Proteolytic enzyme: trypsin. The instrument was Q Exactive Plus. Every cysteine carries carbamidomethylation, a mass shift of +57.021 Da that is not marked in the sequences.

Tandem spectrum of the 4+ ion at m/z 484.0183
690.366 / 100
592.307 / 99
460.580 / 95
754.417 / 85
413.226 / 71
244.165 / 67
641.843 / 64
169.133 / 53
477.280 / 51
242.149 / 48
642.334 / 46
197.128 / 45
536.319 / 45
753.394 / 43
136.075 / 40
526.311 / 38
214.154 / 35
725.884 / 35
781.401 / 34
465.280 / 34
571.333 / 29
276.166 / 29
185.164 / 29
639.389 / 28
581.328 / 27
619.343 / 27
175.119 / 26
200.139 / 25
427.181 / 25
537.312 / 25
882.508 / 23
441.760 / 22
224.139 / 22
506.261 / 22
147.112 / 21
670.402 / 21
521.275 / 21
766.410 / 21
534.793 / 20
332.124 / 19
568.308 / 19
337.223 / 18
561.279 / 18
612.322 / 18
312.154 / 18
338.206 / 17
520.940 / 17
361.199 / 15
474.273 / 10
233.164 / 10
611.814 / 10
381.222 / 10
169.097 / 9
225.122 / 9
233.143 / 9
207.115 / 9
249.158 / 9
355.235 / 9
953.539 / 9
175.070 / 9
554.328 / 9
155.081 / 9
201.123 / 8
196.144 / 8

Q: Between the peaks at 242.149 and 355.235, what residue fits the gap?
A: The difference is 113.086, which corresponds to leucine or isoleucine (L/I), residue mass 113.084.

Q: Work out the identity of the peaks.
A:
ion	m/z
y1	175.119
y2	276.166
y3	413.226
y3++	207.115
y4	526.311
y5	639.389
y6	754.417
y7	882.508
y7++	441.760
y8	953.539
y8++	477.280
y9++	534.793
y10++	592.307
y11++	641.843
y12++	690.366
y12+++	460.580
y13++	725.884
b2	242.149
b3	355.235
b5	554.328
y14-NH3++	781.401
b2-H2O	224.139
b2-NH3	225.122
b3-H2O	337.223
b3-NH3	338.206
b4-H2O	465.280
b5-H2O	536.319
a2	214.154
internal AP	169.097
internal PV-CO	169.133
internal PV	197.128
internal AK	200.139
internal PVD	312.154
internal PVDD	427.181

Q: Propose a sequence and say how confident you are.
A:
* QLLQAPVDDAKDILHTR	confident

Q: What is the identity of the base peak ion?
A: What appears at m/z 690.366 is y12++, namely the last 12 residues (PVDDAKDILHTR), charge 2+.

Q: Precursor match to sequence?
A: The error is +0.6 ppm relative to the theoretical m/z of 484.0180.